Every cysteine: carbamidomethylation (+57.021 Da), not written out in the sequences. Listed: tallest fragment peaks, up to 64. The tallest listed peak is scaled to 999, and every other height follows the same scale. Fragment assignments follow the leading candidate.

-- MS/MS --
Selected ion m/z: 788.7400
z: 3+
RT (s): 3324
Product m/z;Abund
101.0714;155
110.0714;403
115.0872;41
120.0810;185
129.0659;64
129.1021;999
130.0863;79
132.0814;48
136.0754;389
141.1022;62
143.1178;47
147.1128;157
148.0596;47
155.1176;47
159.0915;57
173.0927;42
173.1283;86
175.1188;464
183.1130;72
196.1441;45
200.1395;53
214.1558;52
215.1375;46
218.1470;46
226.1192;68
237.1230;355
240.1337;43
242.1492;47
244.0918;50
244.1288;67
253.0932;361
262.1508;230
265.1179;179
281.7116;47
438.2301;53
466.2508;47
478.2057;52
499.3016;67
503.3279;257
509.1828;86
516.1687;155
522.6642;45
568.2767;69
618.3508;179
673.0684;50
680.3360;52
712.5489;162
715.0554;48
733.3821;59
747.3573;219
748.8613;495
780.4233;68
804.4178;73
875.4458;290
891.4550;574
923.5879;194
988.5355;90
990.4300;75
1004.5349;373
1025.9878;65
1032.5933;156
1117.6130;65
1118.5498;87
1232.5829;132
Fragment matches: 101.0714 Imm-Q | 159.0915 Imm-W | 175.1188 y1+ | 183.1130 b2-NH3+ | 200.1395 b2+ | 499.3016 b4+ | 503.3279 y4+ | 618.3508 y5+ | 680.3360 b11++ | 733.3821 y6+ | 804.4178 y7+ | 891.4550 y8+ | 990.4300 b8+ | 1004.5349 y9+ | 1025.9878 y17++ | 1117.6130 y10+
Candidate: KALWCSEDKQILSADDKTVR as its M+1 isotope
Chance of being right: 90%
Mods: only the fixed ones
From protein: Serine-threonine kinase receptor-associated protein (STRAP, Q9Y3F4)
Precursor neutral mass: 2363.198 Da (M+1 peak)

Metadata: Material from Homo sapiens was analysed. Recorded for this sample: material: primary fibroblasts; treatment: interleukin 1-beta; extract: cytoplasmic fraction; method: Q Exactive, data-dependent, label-free. Cleavage enzyme: trypsin. Fragmentation used: HCD.